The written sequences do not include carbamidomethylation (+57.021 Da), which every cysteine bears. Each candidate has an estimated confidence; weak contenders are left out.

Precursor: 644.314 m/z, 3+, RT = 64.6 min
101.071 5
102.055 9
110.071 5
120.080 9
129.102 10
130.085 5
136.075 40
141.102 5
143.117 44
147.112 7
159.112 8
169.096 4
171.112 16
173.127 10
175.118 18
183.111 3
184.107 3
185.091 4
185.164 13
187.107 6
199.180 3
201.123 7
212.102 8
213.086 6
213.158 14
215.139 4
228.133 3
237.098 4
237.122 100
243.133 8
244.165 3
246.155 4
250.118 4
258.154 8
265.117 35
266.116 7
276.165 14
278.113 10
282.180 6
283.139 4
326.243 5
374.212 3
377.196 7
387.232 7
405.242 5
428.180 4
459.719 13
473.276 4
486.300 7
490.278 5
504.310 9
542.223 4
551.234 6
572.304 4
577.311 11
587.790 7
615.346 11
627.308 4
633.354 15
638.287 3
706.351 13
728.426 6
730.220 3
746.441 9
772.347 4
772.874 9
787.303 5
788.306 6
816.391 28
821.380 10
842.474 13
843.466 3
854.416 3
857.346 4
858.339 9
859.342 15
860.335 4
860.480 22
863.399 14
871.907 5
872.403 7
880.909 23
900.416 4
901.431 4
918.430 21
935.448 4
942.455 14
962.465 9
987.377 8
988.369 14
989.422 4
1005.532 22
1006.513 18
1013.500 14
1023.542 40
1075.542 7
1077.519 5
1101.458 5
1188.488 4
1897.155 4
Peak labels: y1 +R at 175.12, y3 +AM at 377.20, y4 +I at 490.28, y5 +S at 577.31, y6 +E at 706.35, y7 +D at 821.38, y8 +P at 918.43, y8++ at 459.72, y14++ at 772.87, y15++ +S at 816.39, y16++ +E at 880.91, b2 +GL at 171.11, b9 at 942.46, b10 +A at 1013.50, y8-H2O at 900.42, y16-H2O++ at 871.91, y16-NH3++ at 872.40, a2 at 143.12, imm E at 102.06
Likeliest peptide: GLESGLRNDAPDESIAMR
Certainty: secure, 99%
Modifications: none; Elemental formula: C78H131N25O30S; Share of listed intensity explained: 27%; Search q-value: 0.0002; Order taken from the database: G1-L2, G5-D9, A16-M17

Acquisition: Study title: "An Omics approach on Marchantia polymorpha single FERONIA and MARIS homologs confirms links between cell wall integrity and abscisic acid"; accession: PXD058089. Derived from Marchantia polymorpha. Sample details: run type: fraction series; material: thallus with rhizoids; pooled conditions: Tak-1, Tak-2, Mpfer-1, Mpmri-1; extract: strong cation exchange fractionation; fraction: SCX fraction 7. Proteolysis: trypsin. How were the spectra acquired? On Q Exactive Plus, using HCD.